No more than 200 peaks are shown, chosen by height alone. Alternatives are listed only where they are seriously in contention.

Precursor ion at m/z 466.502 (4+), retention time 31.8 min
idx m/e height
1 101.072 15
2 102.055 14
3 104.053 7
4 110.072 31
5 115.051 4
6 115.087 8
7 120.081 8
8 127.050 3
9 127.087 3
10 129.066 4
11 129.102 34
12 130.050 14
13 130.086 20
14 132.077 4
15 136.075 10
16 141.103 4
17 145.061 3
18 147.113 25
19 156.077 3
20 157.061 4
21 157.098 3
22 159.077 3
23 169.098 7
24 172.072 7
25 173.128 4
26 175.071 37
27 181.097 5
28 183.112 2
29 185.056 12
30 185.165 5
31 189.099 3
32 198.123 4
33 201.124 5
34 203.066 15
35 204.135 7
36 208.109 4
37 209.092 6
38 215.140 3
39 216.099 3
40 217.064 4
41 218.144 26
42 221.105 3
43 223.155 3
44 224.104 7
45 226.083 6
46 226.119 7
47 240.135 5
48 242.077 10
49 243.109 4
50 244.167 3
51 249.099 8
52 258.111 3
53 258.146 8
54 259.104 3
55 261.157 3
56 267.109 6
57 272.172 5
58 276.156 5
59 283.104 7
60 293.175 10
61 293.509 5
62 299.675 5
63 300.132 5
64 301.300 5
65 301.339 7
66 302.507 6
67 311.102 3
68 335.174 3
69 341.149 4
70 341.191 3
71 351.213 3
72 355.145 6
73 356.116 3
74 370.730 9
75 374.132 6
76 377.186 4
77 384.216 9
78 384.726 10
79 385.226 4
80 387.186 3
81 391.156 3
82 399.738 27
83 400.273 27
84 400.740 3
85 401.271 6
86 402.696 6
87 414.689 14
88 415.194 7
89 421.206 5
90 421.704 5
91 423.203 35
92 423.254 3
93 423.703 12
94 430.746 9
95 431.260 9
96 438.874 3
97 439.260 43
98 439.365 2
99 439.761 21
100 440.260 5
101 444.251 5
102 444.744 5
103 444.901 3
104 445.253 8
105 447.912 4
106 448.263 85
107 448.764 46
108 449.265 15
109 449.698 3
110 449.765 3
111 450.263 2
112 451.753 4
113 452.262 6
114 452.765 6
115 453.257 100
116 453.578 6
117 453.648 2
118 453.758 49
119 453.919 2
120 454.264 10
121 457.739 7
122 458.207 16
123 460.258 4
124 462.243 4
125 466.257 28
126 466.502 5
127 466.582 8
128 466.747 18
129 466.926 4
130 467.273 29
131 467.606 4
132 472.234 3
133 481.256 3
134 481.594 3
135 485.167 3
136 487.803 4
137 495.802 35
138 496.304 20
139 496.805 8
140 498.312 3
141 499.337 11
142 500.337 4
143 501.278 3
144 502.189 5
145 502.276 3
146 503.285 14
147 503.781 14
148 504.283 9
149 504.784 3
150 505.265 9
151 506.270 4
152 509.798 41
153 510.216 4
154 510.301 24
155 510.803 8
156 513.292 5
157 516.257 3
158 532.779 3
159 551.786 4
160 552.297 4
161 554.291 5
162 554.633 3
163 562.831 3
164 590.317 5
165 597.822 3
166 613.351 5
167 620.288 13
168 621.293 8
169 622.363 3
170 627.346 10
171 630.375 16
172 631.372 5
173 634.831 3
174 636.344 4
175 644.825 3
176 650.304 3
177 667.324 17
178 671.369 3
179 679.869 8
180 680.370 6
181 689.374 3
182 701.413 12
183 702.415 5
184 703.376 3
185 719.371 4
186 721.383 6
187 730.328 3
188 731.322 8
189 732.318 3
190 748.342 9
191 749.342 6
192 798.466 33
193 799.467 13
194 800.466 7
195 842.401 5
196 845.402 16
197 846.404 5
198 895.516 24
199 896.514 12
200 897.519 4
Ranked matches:
#1 LGRRN[Deamidated]GLHLPQDTQEK 95%
Modifications: deamidation on N5
Elemental formula: C78H131N27O26
Monoisotopic mass: 1861.9759 Da
Intensity explained: 32%
Bonds covered: 9 of 15
From protein: Thimet oligopeptidase (Thop1, Q8C1A5)
Protein positions: 148-163
Precursor neutral mass: 1861.979 Da
Order not shown by the fragments: L1-N5, G6-L7, T13-Q14
Fragment annotation: 453.257 = b_8++; 453.758 = b_8++ iso1; 509.798 = b_9++; 423.203 = y_7++; 129.102 = y_1-H2O; 110.072 = immonium H; 147.113 = y_1; 510.301 = b_9++ iso1; 130.086 = y_1-NH3; 845.402 = y_7; 101.072 = immonium Q; 102.055 = immonium E; 414.689 = y_7-NH3++; 620.288 = y_5; 423.703 = y_7++ iso1; 454.264 = b_8++ iso2; 384.726 = b_7++; 748.342 = y_6; 505.265 = y_4; 679.869 = b_12++; 731.322 = y_6-NH3; 258.146 = y_2-H2O; 621.293 = y_5 iso1; 510.803 = b_9++ iso2; 415.194 = y_7-NH3++ iso1; 302.507 = b_8+++; 680.370 = b_12++ iso1; 749.342 = y_6 iso1; 721.383 = b_13-H2O++; 453.578 = b_12+++; 613.351 = b_11-H2O++; 444.251 = b_8-H2O++; 276.156 = y_2; 466.502 = parent++++; 846.404 = y_7 iso1; 299.675 = b_5++; 444.744 = b_8-NH3++; 385.226 = b_7++ iso1; 506.270 = y_4 iso1; 462.243 = parent-NH3++++; 622.363 = b_11++; 387.186 = y_3-NH3; 730.328 = y_6-H2O

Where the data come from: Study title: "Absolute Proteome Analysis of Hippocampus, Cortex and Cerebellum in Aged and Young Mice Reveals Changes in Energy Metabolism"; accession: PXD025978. Taxonomy: Mus musculus. Sample details: strain: C57BL/10J; extract: SDS lysate, MED FASP LysC and trypsin digest. Enzyme used for proteolysis: trypsin. Mass spectrometer Q Exactive HF, fragmentation HCD.